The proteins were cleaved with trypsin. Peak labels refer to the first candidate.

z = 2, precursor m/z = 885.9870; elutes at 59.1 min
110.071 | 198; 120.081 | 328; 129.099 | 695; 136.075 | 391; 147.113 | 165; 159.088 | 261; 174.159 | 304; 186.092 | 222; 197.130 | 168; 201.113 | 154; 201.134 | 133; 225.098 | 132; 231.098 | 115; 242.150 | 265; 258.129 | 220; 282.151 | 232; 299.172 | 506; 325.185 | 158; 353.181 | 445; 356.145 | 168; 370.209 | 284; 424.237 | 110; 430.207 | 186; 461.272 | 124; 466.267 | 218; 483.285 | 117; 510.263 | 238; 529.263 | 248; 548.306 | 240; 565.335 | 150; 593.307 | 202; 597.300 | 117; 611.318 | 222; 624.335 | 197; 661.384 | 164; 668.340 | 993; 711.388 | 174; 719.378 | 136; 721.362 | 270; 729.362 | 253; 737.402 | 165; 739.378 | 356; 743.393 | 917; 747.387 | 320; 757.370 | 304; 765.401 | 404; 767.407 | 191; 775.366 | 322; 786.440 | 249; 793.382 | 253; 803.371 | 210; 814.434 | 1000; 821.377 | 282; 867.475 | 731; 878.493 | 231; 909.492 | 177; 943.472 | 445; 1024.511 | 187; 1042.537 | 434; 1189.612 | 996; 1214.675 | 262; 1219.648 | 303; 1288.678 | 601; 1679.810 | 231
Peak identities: 147.113 [y1 +K], 743.393 [y6], 814.434 [y7 +A], 943.472 [y8 +E], 1042.537 [y9 +V], 1189.612 [y10 +F], 1288.678 [y11 +V], 299.172 [b3 +QGL], 370.209 [b4 +A], 353.181 [b4-NH3], 466.267 [b5-NH3], 565.335 [b6-NH3], 242.150 [internal GLA], 356.145 [internal PEE], 120.081 [imm. F]
Best candidate: QGLALVFVEAPEEIQK
How sure: confident, 99%
Modified residues: none
Theoretical neutral mass: 1769.9564 Da
Mass error: +1.7 ppm
Share of listed intensity explained: 36%
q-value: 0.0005
Observed mass: 1769.959 Da
Order not shown by the fragments: Q1-L3, P11-Q15